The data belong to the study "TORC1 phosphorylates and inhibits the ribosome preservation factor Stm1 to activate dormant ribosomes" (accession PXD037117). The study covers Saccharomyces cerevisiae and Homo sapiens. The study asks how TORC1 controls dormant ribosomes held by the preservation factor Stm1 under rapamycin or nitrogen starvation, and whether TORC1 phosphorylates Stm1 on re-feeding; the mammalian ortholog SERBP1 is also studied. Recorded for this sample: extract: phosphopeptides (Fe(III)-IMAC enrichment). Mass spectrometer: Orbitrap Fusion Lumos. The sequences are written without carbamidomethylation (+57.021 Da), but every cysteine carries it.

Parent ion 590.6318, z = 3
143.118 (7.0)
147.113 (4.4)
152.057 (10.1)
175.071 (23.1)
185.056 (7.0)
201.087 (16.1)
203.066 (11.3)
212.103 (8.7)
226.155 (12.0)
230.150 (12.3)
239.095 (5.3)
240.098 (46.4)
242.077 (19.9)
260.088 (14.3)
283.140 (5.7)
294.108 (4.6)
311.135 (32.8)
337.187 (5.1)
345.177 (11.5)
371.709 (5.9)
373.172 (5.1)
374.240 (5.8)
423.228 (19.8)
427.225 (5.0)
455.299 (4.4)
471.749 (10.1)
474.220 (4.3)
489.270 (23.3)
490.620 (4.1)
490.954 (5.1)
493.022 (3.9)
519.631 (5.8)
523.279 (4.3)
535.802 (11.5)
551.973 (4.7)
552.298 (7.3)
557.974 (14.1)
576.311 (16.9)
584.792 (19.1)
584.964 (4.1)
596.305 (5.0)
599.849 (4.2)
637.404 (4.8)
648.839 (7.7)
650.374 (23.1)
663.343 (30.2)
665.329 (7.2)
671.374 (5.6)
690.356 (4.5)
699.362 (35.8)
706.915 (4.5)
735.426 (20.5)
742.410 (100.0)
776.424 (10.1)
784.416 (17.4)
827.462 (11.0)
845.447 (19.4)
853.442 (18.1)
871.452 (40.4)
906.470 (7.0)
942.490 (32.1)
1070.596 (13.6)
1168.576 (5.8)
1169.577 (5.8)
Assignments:
576.31	y5
663.34	y6
776.42	y7
1168.58	y10
584.79	y10++
648.84	y11++
784.42	y14++
523.28	y14+++
203.07	b2
260.09	b3
373.17	b4
474.22	b5
699.36	b7
827.46	b8
845.45	y8-H3PO4
423.23	y8-H3PO4++
1070.60	y10-H3PO4
535.80	y10-H3PO4++
599.85	y11-H3PO4++
650.37	y12-H3PO4++
690.36	y12-H2O++
706.92	y13-H3PO4++
735.43	y14-H3PO4++
185.06	b2-H2O
242.08	b3-H2O
175.07	a2
345.18	a4
671.37	a7
557.97	parent-H3PO4+++
226.16	internal-KP
230.15	internal-TK
455.30	internal-TKPK
1169.58	y10 isotope
Shortlist:
- DSGITKPKS[Phospho]ISSSLNR, near certain
Calculated mass: 1768.8720 Da
Mass error: +0.9 ppm
Explained intensity: 49%
Backbone bonds with an ion: 10 of 15
Stretches of unproven order: D1-S2, S12-R16